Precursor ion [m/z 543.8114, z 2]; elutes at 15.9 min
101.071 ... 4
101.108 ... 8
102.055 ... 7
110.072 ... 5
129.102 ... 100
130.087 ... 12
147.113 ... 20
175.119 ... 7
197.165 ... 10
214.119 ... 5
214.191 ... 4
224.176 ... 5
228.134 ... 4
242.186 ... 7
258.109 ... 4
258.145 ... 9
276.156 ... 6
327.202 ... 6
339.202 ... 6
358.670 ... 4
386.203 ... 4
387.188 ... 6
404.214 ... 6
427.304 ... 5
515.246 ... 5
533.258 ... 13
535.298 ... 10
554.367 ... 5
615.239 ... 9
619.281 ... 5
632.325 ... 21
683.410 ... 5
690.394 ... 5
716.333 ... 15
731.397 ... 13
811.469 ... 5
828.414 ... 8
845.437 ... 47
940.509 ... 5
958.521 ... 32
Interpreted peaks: y1 = 147.11 | y2 = 276.16 | y3 = 404.21 | y4 = 533.26 | y5 = 632.33 | y6 = 731.40 | y7 = 845.44 | y8 = 958.52 | b2 = 242.19 | b5 = 554.37 | b6 = 683.41 | b7 = 811.47 | b8 = 940.51 | y1-H2O = 129.10 | y1-NH3 = 130.09 | y2-H2O = 258.15 | y3-H2O = 386.20 | y3-NH3 = 387.19 | y4-H2O = 515.25 | y7-NH3 = 828.41 | b2-H2O = 224.18 | b3-NH3 = 339.20 | a1 = 101.11 | a2 = 214.19 | precursor-NH3²⁺ = 535.30 | internal NV = 214.12 | internal LN = 228.13 | internal EQ = 258.11 | internal LNV = 327.20 | immonium Q = 101.07 | immonium E = 102.06
Assignment: KLNVVEQEK
Match confidence: almost certain, 99%
Monoisotopic mass: 1085.6081 Da | Precursor error: +0.2 ppm | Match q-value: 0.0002 | Order taken from the database: none

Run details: Digestion enzyme: trypsin. MS/MS acquired on Q Exactive HF-X.